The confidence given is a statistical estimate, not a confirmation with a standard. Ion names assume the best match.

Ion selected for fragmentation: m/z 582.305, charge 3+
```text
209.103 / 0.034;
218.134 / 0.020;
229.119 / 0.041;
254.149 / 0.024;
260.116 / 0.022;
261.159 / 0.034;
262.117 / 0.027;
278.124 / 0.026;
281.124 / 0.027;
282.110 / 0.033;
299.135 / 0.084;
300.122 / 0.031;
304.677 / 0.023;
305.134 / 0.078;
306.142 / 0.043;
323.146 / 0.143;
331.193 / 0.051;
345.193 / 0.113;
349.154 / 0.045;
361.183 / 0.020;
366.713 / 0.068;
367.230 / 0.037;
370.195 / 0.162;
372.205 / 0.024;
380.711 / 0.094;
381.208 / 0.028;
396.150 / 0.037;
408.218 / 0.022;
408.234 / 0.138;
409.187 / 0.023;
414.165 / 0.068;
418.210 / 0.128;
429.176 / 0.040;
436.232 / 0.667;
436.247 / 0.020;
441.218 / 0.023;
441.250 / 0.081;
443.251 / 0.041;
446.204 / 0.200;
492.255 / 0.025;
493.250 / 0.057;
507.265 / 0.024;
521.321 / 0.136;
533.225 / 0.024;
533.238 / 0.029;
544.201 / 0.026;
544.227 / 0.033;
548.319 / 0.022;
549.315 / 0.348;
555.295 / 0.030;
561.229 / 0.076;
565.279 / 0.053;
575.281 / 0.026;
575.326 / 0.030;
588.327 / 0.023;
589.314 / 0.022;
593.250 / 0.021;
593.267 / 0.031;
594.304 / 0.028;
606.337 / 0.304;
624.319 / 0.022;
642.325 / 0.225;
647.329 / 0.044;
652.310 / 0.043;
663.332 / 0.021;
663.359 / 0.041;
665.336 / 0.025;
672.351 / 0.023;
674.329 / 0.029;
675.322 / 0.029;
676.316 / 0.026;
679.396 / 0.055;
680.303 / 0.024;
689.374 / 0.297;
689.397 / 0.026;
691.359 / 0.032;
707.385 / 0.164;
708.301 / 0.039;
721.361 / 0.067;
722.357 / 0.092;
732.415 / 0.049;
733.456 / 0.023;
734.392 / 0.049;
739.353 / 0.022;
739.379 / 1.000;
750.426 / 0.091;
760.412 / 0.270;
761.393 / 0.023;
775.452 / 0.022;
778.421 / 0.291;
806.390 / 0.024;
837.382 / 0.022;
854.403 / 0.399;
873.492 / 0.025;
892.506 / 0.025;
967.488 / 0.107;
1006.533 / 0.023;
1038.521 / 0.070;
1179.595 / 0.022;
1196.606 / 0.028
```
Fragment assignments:
ion	m/z
y3 +FFK	441.25
y4 +N	555.30
y5 +S	642.33
y6 +P	739.38
y6++	370.20
y7 +D	854.40
y8 +L	967.49
y9 +A	1038.52
y11 +GT	1196.61
b2 +HA	209.10
b3 +N	323.15
b4 +L	436.23
b5 +I	549.32
b6 +G	606.34
b7 +T	707.39
b8 +A	778.42
b10 +LD	1006.53
y5-H2O	624.32
y6-H2O	721.36
y6-NH3	722.36
y6-H2O++	361.18
y7-NH3	837.38
b3-H2O	305.13
b6-H2O	588.33
b6-NH3	589.31
b7-H2O	689.37
b7-H2O++	345.19
b8-H2O	760.41
b8-NH3	761.39
b8-H2O++	380.71
b9-H2O	873.49
a4	408.23
a5	521.32
a8	750.43
int(LD)	229.12
int(NF)	262.12
int(PSN-H2O)	281.12
int(DPS-H2O)	282.11
int(PSN)	299.14
int(DPS)	300.12
int(SNF)	349.15
int(NFF)	409.19
int(DPSN)	414.17
int(PSNF)	446.20
Peptide: HANLIGTALDPSNFFK (very high, 99%)
Calculated mass: 1743.8944 Da
Matched intensity: 76%
Backbone bonds with an ion: 12 of 15
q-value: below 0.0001
Order not fixed by the main ion series: H1-A2, F14-K16

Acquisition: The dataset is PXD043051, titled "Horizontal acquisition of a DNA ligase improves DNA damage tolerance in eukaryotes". The sample material stems from Adineta vaga. Recorded for this sample: material: whole animal soluble protein extract. Enzyme used for proteolysis: trypsin. The experiment used timsTOF Pro as its mass spectrometer.